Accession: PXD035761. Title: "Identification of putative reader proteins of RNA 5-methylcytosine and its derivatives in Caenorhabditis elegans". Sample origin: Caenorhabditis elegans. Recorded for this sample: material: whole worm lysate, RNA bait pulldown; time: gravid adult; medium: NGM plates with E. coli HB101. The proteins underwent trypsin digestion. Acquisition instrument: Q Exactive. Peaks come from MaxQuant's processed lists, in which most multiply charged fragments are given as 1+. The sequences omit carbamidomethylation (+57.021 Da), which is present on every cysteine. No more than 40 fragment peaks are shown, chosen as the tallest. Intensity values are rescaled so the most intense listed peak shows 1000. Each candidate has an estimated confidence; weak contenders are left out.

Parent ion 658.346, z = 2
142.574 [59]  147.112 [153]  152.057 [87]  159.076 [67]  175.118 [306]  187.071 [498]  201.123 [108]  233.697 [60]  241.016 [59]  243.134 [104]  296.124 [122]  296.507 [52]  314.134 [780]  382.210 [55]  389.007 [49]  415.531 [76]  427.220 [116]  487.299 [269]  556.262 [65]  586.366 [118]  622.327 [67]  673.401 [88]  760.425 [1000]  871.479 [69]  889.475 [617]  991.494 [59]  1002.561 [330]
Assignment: [Formyl]-VGELESSVALQR - 85%
Mods: formylation on the N-terminus
Calculated mass: 1314.6779 Da
Matched intensity: 82%
Bonds covered: 7 of 11
Taxon: Caenorhabditis elegans
Peak annotations:
- 159.08: int GE-CO
- 175.12: y1
- 187.07: int GE
- 243.13: int EL
- 296.12: b3-H2O
- 314.13: b3
- 427.22: b4
- 487.30: y4
- 556.26: b5
- 586.37: y5
- 673.40: y6
- 760.43: y7
- 889.48: y8
- 1002.56: y9